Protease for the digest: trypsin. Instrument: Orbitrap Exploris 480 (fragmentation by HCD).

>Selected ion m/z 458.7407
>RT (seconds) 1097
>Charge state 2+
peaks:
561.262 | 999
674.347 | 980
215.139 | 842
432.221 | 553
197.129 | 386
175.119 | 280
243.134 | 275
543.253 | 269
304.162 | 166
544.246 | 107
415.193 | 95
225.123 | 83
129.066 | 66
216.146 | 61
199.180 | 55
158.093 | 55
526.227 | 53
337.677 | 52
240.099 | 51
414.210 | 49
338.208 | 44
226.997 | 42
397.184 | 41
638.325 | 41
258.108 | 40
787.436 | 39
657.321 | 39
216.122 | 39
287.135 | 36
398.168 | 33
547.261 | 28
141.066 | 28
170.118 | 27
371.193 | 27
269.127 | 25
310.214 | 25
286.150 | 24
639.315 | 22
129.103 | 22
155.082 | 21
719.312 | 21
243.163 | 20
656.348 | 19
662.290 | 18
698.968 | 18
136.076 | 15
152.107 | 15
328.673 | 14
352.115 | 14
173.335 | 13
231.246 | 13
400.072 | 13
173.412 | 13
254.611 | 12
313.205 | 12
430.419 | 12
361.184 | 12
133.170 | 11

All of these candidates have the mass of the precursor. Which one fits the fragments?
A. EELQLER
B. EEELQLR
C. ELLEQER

Result: C, ELLEQER. Ion matches (b and y): 3 for A, 2 for B and 8 for C.

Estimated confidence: 99%
Peak annotations:
158.093	y1-NH3
175.119	y1
215.139	a2
225.123	b2-H2O
240.099	int. EQ-H2O
243.134	b2
258.108	int. EQ
286.150	y2-H2O
287.135	y2-NH3
304.162	y2
328.673	y5-H2O++
337.677	y5++
338.208	b3-H2O
371.193	int. LEQ
414.210	y3-H2O
415.193	y3-NH3
432.221	y3
543.253	y4-H2O
561.262	y4
657.321	y5-NH3
674.347	y5
787.436	y6